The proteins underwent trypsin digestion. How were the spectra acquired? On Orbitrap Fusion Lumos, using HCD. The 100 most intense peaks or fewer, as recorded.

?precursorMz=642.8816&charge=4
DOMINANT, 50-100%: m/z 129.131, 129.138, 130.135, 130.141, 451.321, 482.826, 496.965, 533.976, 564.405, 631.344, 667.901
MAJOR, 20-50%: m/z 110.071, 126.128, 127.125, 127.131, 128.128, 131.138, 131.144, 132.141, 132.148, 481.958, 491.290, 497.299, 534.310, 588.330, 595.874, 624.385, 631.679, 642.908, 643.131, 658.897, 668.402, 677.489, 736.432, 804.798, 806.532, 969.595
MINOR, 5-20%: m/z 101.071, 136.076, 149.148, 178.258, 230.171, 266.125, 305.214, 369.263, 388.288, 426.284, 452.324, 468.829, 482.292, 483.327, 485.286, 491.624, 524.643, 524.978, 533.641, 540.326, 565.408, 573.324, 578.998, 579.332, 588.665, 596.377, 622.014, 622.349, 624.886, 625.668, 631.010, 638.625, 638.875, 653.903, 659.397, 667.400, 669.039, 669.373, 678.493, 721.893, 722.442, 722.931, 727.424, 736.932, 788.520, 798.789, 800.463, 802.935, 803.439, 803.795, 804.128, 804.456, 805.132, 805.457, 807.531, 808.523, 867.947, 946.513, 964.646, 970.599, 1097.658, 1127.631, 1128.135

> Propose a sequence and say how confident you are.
{"[TMTpro]-K[TMTpro]NIPEGSHQYELLK[TMTpro]": "99%"}

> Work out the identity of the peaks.
| m/z | ion |
|---|---|
| 533.976 | b9(3+) |
| 451.321 | y1 |
| 130.135 | reporter |
| 564.405 | y2 |
| 667.901 | b7(2+) |
| 129.138 | reporter |
| 130.141 | reporter |
| 129.131 | reporter |
| 631.344 | b11(3+) |
| 482.826 | b3(2+) |
| 631.679 | b11(3+) M+1 |
| 110.071 | imm. H |
| 677.489 | y3 |
| 131.138 | reporter |
| 534.310 | b9(3+) M+1 |
| 969.595 | y5 |
| 132.141 | reporter |
| 806.532 | y4 |
| 131.144 | reporter |
| 736.432 | b8(2+) |
| 668.402 | b7(2+) M+1 |
| 132.148 | reporter |
| 127.125 | reporter |
| 588.330 | b10(3+) |
| 128.128 | reporter |
| 126.128 | reporter |
| 127.131 | reporter |
| 491.290 | b8(3+) |
| 658.897 | b7-H2O(2+) |
| 624.385 | b6(2+) |
| 595.874 | b5(2+) |
| 426.284 | b2(2+) |
| 736.932 | b8(2+) M+1 |
| 588.665 | b10(3+) M+1 |
| 638.625 | p-NH3(4+) |
| 483.327 | b3(2+) M+1 |
| 970.599 | y5 M+1 |
| 807.531 | y4 M+1 |
| 638.875 | p-NH3(4+) M+1 |
| 669.039 | b12(3+) |
| 659.397 | b7-H2O(2+) M+1 |
| 491.624 | b8(3+) M+1 |
| 565.408 | y2 M+1 |
| 305.214 | intact tag |
| 452.324 | y1 M+1 |
| 678.493 | y3 M+1 |
| 803.439 | y11(2+) M+1 |
| 802.935 | y11(2+) |
| 727.424 | b8-H2O(2+) |
| 1097.658 | y6 |
| 669.373 | b12(3+) M+1 |
| 596.377 | b5(2+) M+1 |
| 540.326 | y6-H2O(2+) |
| 788.520 | y4-H2O |
| 101.071 | imm. Q |
| 964.646 | b3 |
| 369.263 | b1(2+) |
| 800.463 | b9(2+) |
| 573.324 | y12(3+) |
| 136.076 | imm. Y |
| 266.125 | int(HQ) |
| 946.513 | b11(2+) |
| 624.886 | b6(2+) M+1 |